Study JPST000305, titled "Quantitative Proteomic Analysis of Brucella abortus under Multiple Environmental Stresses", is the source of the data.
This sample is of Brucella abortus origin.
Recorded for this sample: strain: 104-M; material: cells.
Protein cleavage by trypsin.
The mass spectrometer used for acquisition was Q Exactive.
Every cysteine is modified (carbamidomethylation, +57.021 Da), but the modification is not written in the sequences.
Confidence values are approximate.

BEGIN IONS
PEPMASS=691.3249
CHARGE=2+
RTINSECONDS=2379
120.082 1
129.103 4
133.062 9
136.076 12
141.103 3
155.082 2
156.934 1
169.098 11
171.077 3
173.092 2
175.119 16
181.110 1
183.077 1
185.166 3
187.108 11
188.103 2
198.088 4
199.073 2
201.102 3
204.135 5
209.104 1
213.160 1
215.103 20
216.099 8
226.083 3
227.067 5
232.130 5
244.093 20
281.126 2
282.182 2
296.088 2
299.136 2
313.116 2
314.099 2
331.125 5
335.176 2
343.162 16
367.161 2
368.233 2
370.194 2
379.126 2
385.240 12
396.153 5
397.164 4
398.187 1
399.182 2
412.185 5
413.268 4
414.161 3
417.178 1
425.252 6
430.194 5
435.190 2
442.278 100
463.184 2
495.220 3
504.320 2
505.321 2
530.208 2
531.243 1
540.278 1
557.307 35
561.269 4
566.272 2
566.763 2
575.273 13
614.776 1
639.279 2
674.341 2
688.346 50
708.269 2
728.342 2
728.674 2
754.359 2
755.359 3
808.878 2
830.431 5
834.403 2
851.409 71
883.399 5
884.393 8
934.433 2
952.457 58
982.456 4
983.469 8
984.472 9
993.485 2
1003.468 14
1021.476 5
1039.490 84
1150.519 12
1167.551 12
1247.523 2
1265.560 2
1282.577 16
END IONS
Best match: VDQSTYMDGPIR (0.99)
Chemical formula: C58H92N16O21S; Calculated mass: 1380.6344 Da; Error: +0.6 ppm; Bond coverage: 9 of 11; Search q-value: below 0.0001; From protein: cytochrome-c oxidase (ccoN, Q57EZ7); Residues: 60-71; Taxon: Brucella abortus; Residues whose order the peaks leave open: G9-I11
Ions assigned: 175.119 = y1, 442.278 = y4, 557.307 = y5, 688.346 = y6, 851.409 = y7, 952.457 = y8, 1039.490 = y9, 1167.551 = y10, 1282.577 = y11, 215.103 = b2, 343.162 = b3, 430.194 = b4, 531.243 = b5, 368.233 = y3-NH3, 425.252 = y4-NH3, 540.278 = y5-NH3, 1021.476 = y9-H2O, 1150.519 = y10-NH3, 575.273 = y10-H2O++, 1265.560 = y11-NH3, 412.185 = b4-H2O, 187.108 = a2, 155.082 = internal GP, 188.103 = internal QS-CO, 198.088 = internal QS-H2O, 216.099 = internal QS, 244.093 = internal DQ, 313.116 = internal DQS-H2O, 331.125 = internal DQS, 136.076 = imm Y